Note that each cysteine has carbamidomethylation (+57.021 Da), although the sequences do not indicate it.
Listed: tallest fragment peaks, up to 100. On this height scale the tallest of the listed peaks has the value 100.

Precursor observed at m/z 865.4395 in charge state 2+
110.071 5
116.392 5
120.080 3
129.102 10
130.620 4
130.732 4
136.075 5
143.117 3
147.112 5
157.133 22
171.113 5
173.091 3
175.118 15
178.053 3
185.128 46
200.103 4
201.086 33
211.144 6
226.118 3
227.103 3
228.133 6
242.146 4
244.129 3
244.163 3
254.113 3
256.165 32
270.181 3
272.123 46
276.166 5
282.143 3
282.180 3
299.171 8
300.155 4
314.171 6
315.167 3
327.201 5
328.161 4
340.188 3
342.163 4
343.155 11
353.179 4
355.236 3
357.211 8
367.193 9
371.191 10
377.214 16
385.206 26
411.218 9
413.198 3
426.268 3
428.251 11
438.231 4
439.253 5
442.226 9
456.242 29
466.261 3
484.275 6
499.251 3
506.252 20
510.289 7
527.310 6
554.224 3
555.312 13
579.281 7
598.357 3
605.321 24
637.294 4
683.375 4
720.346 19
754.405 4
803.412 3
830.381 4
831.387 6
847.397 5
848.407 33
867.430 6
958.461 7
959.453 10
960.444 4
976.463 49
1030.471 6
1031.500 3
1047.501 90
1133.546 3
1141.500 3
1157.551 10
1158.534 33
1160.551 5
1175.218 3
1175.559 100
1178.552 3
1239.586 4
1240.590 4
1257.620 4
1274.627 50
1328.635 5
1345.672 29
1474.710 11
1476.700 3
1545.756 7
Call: ALAEAVQAQQDVETTR
Confidence: 0.99
Molecular formula: C71H120N22O28
Matched intensity: 79%
Backbone bonds with an ion: 14 of 15
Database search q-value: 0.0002
Neutral mass: 1728.864 Da
Order not fixed by the main ion series: A1-L2
Assigned peaks:
int. AV-CO	143.117
a2	157.133
int. AV	171.113
int. AE-CO	173.091
y1	175.118
b2	185.128
int. QA	200.103
int. AE	201.086
int. VQ	228.133
int. AEA-H2O	254.113
b3	256.165
int. AEA	272.123
y2	276.166
int. EAV-H2O	282.143
int. AVQ	299.171
int. EAV	300.155
int. LAE	314.171
int. QAQ	328.161
a4	357.211
b4-H2O	367.193
int. AEAV	371.191
y3	377.214
b4	385.206
a5	428.251
b5-H2O	438.231
b5	456.242
y4	506.252
b6	555.312
y10-H2O++	579.281
y5	605.321
b7	683.375
y6	720.346
b8	754.405
y7-NH3	831.387
y7	848.407
y8-H2O	958.461
y8	976.463
y9-NH3	1030.471
y9	1047.501
y10-H2O	1157.551
y10-NH3	1158.534
y10	1175.559
y11	1274.627
y12-NH3	1328.635
y12	1345.672
y13	1474.710
y14	1545.756

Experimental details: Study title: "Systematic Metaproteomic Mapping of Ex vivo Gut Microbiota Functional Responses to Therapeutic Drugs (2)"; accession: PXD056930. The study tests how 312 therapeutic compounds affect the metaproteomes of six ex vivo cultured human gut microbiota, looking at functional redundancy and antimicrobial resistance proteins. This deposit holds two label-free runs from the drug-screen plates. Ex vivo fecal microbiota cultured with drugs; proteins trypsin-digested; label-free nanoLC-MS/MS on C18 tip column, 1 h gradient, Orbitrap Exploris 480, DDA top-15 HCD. The sample: organism: human gut metagenome; material: feces (ex vivo cultured gut microbiota). Proteolytic enzyme: trypsin. Tandem mass spectra were obtained on Orbitrap Exploris 480 by means of HCD fragmentation.